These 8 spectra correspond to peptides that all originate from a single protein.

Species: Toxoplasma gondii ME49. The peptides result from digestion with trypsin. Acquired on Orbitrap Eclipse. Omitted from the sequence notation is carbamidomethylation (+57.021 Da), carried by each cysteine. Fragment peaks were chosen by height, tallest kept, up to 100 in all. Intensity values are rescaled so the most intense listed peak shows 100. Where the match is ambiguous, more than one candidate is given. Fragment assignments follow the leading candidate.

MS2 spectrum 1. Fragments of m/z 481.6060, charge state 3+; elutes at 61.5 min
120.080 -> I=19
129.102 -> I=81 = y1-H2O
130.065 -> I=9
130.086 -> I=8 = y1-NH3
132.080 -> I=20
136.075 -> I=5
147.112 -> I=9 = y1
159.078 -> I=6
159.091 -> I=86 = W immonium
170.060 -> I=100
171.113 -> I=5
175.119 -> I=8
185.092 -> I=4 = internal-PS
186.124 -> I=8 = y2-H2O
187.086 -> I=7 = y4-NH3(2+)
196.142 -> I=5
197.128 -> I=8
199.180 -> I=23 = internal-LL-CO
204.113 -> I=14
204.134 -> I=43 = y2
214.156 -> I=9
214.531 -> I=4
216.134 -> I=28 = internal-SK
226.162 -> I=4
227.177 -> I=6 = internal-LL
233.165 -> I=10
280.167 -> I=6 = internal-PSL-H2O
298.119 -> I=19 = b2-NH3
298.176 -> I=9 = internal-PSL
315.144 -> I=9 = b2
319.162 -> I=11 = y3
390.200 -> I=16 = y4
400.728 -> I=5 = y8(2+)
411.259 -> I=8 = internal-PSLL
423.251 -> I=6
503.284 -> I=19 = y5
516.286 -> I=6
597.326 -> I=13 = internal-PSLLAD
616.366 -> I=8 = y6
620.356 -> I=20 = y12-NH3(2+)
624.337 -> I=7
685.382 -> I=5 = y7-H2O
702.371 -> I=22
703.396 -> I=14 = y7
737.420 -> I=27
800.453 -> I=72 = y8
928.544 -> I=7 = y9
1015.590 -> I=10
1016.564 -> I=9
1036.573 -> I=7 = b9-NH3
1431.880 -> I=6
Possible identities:
* WQISKPSLLADGK (99%)

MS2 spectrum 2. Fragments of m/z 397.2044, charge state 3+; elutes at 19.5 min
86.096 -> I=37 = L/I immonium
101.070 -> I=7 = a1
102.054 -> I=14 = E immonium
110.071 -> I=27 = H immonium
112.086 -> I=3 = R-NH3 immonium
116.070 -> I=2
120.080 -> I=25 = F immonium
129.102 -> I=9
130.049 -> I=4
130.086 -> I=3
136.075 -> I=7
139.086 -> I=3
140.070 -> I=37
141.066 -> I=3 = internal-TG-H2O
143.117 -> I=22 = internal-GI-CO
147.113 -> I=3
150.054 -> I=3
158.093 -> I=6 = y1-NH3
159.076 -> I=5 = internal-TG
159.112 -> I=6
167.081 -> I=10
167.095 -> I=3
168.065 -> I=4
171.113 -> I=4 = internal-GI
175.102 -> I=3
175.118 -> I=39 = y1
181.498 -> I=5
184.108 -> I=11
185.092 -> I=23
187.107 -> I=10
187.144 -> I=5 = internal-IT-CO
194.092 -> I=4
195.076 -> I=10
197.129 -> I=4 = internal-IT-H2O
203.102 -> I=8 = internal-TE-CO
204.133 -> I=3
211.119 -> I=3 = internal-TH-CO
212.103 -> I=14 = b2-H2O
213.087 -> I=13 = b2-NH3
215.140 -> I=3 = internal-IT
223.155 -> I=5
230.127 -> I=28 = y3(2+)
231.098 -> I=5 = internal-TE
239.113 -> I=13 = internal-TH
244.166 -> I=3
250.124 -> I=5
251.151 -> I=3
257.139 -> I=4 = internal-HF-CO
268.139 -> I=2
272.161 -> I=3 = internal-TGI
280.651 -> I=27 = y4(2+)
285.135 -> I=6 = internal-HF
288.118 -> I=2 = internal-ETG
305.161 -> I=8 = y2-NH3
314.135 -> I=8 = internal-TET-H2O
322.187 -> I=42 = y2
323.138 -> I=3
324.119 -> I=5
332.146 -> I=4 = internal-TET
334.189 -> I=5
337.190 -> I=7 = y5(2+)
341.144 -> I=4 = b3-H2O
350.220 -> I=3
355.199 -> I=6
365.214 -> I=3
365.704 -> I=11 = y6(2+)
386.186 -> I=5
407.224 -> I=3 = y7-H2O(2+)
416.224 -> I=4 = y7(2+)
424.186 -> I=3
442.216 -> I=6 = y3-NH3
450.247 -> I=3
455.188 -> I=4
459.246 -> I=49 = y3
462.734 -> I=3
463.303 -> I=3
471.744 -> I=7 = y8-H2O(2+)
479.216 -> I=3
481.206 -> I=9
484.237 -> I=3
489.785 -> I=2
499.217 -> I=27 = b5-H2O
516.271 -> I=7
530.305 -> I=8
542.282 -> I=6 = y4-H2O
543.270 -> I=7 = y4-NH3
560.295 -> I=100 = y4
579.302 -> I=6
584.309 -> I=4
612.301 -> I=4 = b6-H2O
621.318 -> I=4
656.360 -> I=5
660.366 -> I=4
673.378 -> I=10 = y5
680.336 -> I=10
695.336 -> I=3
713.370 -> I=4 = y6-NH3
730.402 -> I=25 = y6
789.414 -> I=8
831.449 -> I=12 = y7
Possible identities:
* QTETGITHFR (99%)

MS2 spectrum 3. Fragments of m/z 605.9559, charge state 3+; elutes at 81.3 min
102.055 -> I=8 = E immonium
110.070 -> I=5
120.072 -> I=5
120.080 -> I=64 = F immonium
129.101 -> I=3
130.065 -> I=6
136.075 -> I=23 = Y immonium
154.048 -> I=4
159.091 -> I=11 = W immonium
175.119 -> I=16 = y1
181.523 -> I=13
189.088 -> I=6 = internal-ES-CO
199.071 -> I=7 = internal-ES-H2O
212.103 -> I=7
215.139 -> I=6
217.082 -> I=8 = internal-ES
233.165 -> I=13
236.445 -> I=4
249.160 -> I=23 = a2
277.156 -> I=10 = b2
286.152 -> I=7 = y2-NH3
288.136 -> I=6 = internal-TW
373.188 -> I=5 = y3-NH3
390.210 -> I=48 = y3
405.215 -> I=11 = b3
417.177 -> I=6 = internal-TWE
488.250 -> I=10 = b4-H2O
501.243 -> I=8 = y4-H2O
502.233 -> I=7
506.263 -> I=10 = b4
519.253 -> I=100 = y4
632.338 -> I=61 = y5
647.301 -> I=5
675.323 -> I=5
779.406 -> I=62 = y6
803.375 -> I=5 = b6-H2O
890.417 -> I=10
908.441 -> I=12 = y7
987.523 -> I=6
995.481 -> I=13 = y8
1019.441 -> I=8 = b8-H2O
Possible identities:
* YIQTWESEFIESQR (99%)

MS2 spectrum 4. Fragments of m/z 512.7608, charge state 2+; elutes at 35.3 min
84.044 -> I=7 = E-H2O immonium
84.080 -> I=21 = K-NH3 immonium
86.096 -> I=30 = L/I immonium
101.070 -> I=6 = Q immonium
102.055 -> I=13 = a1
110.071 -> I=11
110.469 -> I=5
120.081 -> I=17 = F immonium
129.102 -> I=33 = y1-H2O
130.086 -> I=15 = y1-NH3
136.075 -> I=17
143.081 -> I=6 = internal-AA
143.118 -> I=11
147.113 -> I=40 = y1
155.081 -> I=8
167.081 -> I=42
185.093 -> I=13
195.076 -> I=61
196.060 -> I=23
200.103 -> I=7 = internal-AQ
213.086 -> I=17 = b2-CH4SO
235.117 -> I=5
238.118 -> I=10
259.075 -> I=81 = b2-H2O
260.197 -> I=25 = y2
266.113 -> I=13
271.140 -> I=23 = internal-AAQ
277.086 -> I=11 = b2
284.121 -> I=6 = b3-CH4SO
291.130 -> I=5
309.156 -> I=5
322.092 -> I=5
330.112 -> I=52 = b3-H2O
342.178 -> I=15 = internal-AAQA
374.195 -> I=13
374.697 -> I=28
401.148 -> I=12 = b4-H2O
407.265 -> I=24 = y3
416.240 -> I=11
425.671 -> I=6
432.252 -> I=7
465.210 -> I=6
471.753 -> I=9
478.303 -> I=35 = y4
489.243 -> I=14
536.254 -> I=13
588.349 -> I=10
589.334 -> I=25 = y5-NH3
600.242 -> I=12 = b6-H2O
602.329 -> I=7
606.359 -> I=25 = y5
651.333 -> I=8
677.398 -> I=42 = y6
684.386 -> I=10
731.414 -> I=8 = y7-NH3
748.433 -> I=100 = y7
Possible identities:
* EM[+15.9949]AAQAFLK (99%)

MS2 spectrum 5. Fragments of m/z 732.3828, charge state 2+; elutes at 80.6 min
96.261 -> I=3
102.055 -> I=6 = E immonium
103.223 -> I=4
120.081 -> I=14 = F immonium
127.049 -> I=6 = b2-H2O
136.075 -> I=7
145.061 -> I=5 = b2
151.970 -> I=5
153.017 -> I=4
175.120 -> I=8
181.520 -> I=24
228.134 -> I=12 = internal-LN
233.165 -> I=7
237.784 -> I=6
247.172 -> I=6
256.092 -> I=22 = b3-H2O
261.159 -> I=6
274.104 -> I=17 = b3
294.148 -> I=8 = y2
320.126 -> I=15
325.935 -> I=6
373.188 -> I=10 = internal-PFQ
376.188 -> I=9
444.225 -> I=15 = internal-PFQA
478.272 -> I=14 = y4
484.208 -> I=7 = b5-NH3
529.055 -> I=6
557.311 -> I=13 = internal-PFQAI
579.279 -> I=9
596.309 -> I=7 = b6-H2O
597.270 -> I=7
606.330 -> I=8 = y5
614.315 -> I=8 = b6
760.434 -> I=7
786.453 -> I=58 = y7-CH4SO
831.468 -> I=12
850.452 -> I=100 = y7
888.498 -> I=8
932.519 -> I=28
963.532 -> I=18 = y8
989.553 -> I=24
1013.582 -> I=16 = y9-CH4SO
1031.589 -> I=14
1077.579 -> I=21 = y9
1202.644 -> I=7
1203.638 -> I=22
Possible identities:
* GSELNLPFQAIM[+15.9949]K (99%)

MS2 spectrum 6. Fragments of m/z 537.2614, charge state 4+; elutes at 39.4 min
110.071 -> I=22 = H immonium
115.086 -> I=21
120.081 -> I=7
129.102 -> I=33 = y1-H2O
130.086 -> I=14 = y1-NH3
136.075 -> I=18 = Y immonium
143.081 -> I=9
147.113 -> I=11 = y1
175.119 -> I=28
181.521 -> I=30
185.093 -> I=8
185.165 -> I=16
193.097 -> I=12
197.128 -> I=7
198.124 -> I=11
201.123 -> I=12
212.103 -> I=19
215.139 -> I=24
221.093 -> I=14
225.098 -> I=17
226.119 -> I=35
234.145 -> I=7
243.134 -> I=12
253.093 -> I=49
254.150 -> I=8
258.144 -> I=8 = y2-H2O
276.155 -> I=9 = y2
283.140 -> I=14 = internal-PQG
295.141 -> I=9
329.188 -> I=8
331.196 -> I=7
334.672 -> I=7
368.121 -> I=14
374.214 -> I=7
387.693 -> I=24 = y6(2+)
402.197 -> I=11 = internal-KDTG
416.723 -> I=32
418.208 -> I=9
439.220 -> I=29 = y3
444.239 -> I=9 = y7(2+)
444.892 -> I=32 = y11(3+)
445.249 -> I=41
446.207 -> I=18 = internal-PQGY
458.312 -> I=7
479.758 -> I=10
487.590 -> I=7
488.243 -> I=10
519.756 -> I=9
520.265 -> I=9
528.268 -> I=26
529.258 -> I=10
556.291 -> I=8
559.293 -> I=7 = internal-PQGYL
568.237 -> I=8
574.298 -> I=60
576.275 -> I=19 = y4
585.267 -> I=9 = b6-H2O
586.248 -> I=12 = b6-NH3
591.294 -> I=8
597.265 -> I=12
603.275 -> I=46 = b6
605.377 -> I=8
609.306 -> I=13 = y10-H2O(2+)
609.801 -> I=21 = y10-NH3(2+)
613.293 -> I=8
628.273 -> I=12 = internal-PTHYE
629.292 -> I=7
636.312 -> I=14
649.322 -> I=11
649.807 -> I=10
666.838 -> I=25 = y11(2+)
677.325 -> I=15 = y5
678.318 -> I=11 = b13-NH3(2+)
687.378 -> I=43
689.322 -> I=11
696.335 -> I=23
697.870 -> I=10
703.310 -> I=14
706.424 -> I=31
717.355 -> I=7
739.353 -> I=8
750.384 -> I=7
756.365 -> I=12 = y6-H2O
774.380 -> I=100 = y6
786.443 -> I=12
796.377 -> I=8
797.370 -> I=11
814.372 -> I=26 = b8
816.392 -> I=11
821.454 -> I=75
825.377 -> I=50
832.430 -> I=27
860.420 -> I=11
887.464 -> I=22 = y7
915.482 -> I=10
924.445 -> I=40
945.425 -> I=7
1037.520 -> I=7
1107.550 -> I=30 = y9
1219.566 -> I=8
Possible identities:
* SNKDTGPNPQGYLPTHYEK (99%)

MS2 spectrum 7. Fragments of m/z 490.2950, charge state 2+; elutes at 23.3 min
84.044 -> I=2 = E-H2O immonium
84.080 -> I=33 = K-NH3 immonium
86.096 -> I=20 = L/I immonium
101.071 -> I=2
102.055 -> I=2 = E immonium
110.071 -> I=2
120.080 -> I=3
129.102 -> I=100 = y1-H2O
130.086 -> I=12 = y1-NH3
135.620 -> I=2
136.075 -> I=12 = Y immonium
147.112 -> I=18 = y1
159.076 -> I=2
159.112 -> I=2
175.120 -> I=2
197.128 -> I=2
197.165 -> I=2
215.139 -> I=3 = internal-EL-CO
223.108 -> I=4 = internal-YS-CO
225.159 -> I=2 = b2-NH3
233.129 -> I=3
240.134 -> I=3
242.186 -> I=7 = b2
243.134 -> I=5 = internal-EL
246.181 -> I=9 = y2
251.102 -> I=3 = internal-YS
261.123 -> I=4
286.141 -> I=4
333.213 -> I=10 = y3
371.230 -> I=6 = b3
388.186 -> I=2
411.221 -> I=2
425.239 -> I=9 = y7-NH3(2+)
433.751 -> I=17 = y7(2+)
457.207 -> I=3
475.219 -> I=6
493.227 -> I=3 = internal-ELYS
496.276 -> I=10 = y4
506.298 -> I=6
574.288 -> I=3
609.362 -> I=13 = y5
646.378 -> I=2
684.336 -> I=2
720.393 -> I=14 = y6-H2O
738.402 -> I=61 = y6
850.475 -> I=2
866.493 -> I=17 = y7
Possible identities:
* LKELYSVK (99%)

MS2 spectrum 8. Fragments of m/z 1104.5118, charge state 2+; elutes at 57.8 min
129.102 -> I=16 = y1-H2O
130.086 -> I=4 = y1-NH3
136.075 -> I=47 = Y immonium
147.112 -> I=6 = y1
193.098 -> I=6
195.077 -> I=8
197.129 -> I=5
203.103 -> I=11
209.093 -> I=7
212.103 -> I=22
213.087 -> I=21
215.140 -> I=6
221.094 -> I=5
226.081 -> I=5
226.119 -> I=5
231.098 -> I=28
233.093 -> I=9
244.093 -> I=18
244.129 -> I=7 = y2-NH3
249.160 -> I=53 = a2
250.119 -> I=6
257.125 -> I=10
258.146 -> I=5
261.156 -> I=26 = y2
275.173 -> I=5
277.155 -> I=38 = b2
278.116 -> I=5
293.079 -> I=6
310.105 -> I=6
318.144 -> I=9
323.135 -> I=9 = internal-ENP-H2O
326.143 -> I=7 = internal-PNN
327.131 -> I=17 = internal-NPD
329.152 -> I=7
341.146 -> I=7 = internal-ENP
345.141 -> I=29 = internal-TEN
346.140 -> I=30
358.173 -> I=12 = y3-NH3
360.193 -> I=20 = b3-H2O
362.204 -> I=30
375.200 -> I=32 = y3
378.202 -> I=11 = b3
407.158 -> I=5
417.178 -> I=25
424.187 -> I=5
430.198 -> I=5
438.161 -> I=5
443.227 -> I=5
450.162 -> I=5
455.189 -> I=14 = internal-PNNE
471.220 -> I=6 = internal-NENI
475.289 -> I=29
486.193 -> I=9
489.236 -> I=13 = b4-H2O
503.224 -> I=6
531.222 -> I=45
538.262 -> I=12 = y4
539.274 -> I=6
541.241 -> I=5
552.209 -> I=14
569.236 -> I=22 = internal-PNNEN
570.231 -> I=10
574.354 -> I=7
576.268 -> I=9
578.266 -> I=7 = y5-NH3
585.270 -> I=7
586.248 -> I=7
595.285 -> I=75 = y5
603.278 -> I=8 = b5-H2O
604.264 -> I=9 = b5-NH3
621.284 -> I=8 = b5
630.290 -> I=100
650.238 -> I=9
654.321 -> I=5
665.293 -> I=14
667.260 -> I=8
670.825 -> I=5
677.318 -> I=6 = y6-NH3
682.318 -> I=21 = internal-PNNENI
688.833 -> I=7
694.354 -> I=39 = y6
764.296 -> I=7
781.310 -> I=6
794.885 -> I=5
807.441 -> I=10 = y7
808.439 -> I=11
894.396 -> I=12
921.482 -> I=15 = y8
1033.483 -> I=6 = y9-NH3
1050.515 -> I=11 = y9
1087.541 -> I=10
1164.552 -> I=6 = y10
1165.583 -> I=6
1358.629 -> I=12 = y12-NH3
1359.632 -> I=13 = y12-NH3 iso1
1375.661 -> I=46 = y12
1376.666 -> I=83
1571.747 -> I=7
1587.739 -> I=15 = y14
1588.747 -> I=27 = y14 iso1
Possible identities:
* YLTENPDPNNENIVGYNNK (99%)

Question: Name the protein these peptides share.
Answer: Pre-mRNA processing splicing factor PRP8 (PRP8, A0A125YYU2).